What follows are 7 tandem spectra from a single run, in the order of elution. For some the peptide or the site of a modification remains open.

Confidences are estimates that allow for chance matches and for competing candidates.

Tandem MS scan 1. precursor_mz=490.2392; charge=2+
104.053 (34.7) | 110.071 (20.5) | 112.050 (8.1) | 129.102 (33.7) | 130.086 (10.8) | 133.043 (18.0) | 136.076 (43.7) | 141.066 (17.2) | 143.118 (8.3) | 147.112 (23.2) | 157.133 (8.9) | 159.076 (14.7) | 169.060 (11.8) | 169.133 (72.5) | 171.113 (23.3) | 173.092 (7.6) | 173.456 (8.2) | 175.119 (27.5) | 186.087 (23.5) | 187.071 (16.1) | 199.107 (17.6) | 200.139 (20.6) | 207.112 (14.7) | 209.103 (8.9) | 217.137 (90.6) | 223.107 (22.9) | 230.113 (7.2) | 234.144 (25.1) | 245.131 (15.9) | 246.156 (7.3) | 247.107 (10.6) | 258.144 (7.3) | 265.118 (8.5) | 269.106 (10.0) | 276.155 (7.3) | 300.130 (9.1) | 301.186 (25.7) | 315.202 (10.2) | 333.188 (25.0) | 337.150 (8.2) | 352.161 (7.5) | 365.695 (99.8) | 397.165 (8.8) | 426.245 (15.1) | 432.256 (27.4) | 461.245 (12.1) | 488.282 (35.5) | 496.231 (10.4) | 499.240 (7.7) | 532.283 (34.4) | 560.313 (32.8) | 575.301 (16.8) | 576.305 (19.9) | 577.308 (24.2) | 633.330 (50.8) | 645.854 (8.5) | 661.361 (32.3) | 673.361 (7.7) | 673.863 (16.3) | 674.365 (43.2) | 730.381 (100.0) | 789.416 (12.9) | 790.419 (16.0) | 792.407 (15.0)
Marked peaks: Imm-M = 104.053, a(2) = 159.076, b(2)-H2O = 169.060, y(1) = 175.119, b(2) = 187.071, y(2) = 246.156, y(3) = 333.188, y(4) = 432.256, y(5) = 560.313, y(6) = 661.361, y(7) = 792.407
Peptide: ADMTQVSAR selected as M+1, 0.99
PTMs: none; Theoretical neutral mass: 977.4600 Da; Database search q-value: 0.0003; Observed mass: 978.464 Da (M+1 peak)

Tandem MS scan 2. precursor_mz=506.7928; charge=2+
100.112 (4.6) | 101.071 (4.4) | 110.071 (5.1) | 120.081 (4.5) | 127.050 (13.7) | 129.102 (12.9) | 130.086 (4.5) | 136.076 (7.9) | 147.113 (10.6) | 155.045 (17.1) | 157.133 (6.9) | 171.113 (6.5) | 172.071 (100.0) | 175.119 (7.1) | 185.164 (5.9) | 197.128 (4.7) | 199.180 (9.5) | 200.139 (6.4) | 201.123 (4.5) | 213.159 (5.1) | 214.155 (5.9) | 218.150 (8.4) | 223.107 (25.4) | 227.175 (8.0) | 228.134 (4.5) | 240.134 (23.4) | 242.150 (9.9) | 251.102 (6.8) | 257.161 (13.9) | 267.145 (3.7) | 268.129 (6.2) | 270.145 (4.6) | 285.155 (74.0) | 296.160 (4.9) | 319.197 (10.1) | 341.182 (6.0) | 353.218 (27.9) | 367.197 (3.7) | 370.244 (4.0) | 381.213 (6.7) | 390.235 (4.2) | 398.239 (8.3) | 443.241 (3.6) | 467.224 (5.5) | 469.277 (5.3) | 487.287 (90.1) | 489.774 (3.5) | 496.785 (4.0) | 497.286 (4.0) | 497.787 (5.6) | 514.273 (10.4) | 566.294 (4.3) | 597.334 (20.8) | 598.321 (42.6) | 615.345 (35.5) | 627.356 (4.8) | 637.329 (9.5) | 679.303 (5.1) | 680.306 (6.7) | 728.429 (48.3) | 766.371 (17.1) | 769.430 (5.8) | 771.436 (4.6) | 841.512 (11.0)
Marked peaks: a(1) = 101.071, y(1) = 175.119, a(2) = 214.155, b(2) = 242.150, b(3)-NH3 = 296.160, b(4)-NH3 = 367.197, p-H2O++ = 496.785, p-H2O++ isotope = 497.286, p-H2O++ 2nd isotope = 497.787, y(5) = 514.273, y(6) = 627.356, y(8) = 769.430
Peptide: QLAALGGQPR selected as M+2, 0.35
Observed mass: 1011.571 Da (M+2 peak)

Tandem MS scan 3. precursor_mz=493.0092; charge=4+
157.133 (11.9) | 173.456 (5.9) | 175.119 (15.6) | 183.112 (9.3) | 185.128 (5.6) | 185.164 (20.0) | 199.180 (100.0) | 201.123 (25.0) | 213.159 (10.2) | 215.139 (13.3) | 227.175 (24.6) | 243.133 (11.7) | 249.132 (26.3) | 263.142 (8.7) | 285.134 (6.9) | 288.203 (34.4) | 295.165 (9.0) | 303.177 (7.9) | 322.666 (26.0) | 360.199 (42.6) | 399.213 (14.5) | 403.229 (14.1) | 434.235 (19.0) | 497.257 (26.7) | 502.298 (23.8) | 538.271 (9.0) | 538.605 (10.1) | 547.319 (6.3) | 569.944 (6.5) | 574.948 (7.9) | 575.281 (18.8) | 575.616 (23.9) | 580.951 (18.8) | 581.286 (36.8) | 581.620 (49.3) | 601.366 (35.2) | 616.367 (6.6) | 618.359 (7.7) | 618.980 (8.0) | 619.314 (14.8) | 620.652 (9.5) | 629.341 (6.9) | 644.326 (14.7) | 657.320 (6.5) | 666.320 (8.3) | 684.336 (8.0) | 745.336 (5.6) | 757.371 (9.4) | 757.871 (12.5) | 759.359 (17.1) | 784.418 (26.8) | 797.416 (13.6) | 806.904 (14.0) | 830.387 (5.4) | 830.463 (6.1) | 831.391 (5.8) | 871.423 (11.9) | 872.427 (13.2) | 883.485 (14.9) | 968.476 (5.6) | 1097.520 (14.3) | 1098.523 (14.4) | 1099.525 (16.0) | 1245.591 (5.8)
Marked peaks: y(1) = 175.119, a(2) = 199.180, b(2) = 227.175, y(4)++ = 249.132, y(2) = 303.177, y(5)++ = 322.666, y(3) = 360.199, y(4) = 497.257, y(15)+++ = 580.951, y(15)+++ isotope = 581.286, y(15)+++ 2nd isotope = 581.620, y(5) = 644.326, y(6) = 759.359, y(7) = 830.387, y(7) isotope = 831.391
Peptide: IIEVSRPDLNADFHGQR selected as M+2, 0.98
PTMs: none; Theoretical neutral mass: 1966.0021 Da; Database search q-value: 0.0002; Observed mass: 1968.008 Da (M+2 peak)

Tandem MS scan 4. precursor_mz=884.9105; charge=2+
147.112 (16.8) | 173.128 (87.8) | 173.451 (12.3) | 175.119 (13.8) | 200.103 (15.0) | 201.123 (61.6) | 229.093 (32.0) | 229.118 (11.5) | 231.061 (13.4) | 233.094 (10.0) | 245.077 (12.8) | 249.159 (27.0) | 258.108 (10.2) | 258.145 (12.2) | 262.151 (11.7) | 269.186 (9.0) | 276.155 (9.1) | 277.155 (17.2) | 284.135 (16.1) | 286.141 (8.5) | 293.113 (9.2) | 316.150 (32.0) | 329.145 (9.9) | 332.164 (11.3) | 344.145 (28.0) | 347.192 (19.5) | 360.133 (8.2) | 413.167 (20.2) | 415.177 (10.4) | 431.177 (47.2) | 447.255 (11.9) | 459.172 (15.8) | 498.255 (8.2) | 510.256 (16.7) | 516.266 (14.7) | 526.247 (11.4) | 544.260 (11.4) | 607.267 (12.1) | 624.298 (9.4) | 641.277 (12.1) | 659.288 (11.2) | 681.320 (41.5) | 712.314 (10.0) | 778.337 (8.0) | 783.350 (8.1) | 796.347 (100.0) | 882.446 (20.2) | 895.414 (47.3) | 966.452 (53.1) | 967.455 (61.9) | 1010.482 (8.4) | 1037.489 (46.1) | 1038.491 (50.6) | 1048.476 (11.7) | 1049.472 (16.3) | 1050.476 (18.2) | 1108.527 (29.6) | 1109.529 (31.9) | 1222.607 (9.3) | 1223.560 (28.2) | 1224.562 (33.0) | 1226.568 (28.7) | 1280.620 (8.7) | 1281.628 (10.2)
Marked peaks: y(1) = 147.112, a(2) = 173.128, b(2) = 201.123, internal LD = 229.118, internal DD = 231.061, internal DAA = 258.108, y(2)-H2O = 258.145, y(2) = 276.155, internal AVN(+0.98) = 286.141, b(3) = 316.150, internal DAAA = 329.145, internal LDD = 344.145, y(3) = 347.192, b(4)-H2O = 413.167, b(4) = 431.177, internal DDLD = 459.172, y(4) = 510.256, a(5) = 516.266, b(5)-H2O = 526.247, b(5) = 544.260, y(5)-NH3 = 607.267, y(5) = 624.298, b(6)-H2O = 641.277, b(6) = 659.288, y(6) = 681.320, b(7)-H2O = 712.314, y(7)-H2O = 778.337, b(8)-H2O = 783.350, y(7) = 796.347, y(8) = 895.414, y(9) = 966.452, y(9) isotope = 967.455, y(10) = 1037.489, y(10) isotope = 1038.491, y(11) = 1108.527, y(11) isotope = 1109.529, y(12) = 1223.560, y(12) isotope = 1224.562
Peptide: SLDDLDAAAVN(+0.98)GNYAEK selected as M+2, 0.90
PTMs: deamidation on N11; Theoretical neutral mass: 1765.8006 Da; Observed mass: 1767.806 Da (M+2 peak)

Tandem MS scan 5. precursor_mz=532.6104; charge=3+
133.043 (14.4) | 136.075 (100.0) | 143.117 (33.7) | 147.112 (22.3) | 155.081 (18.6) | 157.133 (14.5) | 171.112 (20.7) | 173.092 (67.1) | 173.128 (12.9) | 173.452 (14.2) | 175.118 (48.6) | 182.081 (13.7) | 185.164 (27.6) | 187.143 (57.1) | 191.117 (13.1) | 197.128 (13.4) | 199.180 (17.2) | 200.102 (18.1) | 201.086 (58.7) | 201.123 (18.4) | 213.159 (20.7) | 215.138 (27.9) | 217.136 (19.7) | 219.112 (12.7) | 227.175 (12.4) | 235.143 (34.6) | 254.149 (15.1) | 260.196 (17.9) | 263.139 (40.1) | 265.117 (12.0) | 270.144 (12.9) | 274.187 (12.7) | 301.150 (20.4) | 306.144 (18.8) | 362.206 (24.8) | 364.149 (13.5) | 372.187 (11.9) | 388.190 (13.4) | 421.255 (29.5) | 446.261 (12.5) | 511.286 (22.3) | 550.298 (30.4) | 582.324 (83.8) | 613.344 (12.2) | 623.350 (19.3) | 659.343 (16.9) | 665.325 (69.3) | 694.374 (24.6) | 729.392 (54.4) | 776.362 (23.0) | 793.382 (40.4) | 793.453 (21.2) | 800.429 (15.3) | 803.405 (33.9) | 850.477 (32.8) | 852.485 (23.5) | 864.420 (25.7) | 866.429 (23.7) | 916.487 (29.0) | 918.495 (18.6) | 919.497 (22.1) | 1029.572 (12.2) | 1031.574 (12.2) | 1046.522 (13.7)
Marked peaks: y(1) = 175.118, y(2) = 274.187, b(3) = 301.150, y(6)-H2O++ = 388.190, y(3) = 421.255, b(5) = 511.286, y(4) = 550.298, b(6) = 582.324, y(5) = 665.325, b(7) = 729.392, y(6)-NH3 = 776.362, y(6) = 793.382, b(8) = 800.429, y(7) = 864.420
Peptide: KGDPIAFAQDEFVR selected as M+3, 0.99
PTMs: none; Theoretical neutral mass: 1591.7995 Da; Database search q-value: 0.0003; Observed mass: 1594.809 Da (M+3 peak)

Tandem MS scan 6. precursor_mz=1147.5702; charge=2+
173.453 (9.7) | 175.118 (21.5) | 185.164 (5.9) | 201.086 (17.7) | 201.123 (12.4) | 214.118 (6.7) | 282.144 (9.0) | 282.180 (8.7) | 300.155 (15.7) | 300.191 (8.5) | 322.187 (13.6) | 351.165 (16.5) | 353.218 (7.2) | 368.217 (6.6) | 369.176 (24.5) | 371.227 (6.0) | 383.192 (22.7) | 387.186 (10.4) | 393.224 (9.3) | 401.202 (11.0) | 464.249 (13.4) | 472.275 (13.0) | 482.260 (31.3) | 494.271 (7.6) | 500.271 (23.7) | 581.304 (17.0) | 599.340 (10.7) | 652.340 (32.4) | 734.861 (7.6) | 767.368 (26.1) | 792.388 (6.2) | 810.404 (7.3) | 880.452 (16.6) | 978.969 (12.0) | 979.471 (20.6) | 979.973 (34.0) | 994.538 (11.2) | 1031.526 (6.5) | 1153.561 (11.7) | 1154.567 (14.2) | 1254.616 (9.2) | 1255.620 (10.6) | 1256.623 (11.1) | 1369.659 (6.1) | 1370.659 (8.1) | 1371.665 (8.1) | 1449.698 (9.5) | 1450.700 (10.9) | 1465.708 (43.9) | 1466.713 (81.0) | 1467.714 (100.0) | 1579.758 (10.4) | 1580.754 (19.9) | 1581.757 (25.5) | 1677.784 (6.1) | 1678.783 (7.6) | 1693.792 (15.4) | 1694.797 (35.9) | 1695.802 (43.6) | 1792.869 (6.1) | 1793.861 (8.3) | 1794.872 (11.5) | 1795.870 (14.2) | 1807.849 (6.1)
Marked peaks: y(1) = 175.118, b(2) = 201.086, internal SL = 201.123, b(3)-H2O = 282.144, internal VSL-H2O = 282.180, b(3) = 300.155, internal VSL = 300.191, y(2) = 322.187, b(4)-H2O = 369.176, internal AVSL = 371.227, b(4) = 387.186, y(3) = 393.224, a(5) = 472.275, b(5)-H2O = 482.260, y(4) = 494.271, b(5) = 500.271, y(5) = 581.304, b(6) = 599.340, y(6) = 652.340, y(7) = 767.368, b(8)-H2O = 810.404, y(8) = 880.452, y(10) = 1153.561, y(10) isotope = 1154.567, y(11) = 1254.616, y(11) isotope = 1255.620, y(11) 2nd isotope = 1256.623, y(13) = 1465.708, y(13) isotope = 1466.713, y(13) 2nd isotope = 1467.714, y(14) = 1579.758, y(14) isotope = 1580.754, y(14) 2nd isotope = 1581.757, y(16) = 1793.861, y(16) isotope = 1794.872, y(16) 2nd isotope = 1795.870
Peptide: EAVSLVDNPNTC(+57.02)IIDASTAFR selected as M+1, 0.90
PTMs: carbamidomethylation on C12; Theoretical neutral mass: 2292.1056 Da; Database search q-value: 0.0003; Observed mass: 2293.126 Da (M+1 peak)

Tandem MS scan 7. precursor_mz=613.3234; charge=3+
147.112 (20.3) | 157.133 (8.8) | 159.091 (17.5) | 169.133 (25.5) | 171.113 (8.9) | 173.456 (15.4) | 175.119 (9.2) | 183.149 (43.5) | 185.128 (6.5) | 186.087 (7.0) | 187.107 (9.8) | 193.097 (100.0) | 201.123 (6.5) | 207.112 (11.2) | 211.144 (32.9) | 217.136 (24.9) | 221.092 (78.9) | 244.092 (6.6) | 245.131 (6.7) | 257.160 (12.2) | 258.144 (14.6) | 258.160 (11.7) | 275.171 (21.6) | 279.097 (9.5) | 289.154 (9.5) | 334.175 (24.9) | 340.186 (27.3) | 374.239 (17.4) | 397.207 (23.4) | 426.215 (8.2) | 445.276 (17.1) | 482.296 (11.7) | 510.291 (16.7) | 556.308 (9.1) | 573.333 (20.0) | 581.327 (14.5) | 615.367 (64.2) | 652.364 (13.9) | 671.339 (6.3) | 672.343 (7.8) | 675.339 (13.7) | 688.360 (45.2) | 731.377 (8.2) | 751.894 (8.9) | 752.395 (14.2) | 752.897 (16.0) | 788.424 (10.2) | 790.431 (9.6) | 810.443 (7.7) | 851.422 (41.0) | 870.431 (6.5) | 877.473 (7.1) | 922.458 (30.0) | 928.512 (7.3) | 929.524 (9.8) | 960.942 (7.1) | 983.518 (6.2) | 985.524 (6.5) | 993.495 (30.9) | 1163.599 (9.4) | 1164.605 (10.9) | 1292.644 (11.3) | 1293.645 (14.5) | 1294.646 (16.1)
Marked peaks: y(1) = 147.112, internal IA-CO = 157.133, internal GI = 171.113, internal LP-CO = 183.149, internal IA = 185.128, a(2) = 193.097, internal LP = 211.144, b(2) = 221.092, internal DQ = 244.092, y(2)-H2O = 257.160, y(2)-NH3 = 258.144, y(2) = 275.171, internal YD = 279.097, b(3) = 334.175, internal PIE = 340.186, y(3) = 374.239, internal PIEG = 397.207, y(7)++ = 426.215, y(4) = 445.276, internal PIEGI = 510.291, y(5)-NH3 = 556.308, y(5) = 573.333, internal PIEGIA = 581.327, y(6)-NH3 = 671.339, y(6)-NH3 isotope = 672.343, y(6) = 688.360, y(14)++ = 751.894, y(14)++ isotope = 752.395, y(14)++ 2nd isotope = 752.897, y(7) = 851.422, y(8) = 922.458, b(10) = 985.524, y(9) = 993.495, y(11) = 1163.599, y(11) isotope = 1164.605, y(12) = 1292.644, y(12) isotope = 1293.645, y(12) 2nd isotope = 1294.646
Peptide: GYLPIEGIAAYDQAVQK selected as M+2, 0.99
PTMs: none; Theoretical neutral mass: 1834.9465 Da; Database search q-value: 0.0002; Observed mass: 1836.948 Da (M+2 peak)

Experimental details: Enzyme used for proteolysis: trypsin. Precursors were fragmented using HCD; instrument: Orbitrap Fusion.